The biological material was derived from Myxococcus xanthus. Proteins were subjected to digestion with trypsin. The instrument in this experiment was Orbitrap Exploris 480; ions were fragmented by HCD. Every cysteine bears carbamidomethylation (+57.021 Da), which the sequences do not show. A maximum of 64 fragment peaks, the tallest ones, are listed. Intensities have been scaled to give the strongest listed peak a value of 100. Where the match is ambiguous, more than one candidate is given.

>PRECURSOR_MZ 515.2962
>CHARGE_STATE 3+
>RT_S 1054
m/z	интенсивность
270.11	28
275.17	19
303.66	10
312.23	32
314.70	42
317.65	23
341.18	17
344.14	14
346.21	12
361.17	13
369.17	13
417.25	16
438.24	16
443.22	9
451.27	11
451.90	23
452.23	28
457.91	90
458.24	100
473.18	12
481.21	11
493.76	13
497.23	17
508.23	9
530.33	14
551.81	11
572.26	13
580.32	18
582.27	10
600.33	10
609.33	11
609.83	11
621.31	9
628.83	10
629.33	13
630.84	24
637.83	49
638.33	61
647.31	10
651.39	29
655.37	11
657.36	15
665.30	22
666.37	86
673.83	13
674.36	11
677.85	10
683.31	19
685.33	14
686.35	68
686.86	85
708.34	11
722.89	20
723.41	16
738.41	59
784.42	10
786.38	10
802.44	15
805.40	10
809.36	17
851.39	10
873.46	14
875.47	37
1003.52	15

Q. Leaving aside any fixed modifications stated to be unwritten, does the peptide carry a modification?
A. None to report.

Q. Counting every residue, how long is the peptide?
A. 16 amino acid residues.

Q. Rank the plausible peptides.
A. {"VLATGTKDEVLAAAGK": 0.99}

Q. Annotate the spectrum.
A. y3 = 275.17, internal DEV = 344.14, y4 = 346.21, y5 = 417.25, b9²⁺ = 458.24, y6 = 530.33, y11²⁺ = 551.81, y12²⁺ = 580.32, y13²⁺ = 630.84, y14-H2O²⁺ = 657.36, y14²⁺ = 666.37, y15²⁺ = 722.89, y9 = 873.46
Further peaks fit a co-eluting peptide: VAPGDVQHSSLLYR (3+, m/z 514.61): y3 = 451.27, y5 = 651.39, y6 = 738.41, y7 = 875.47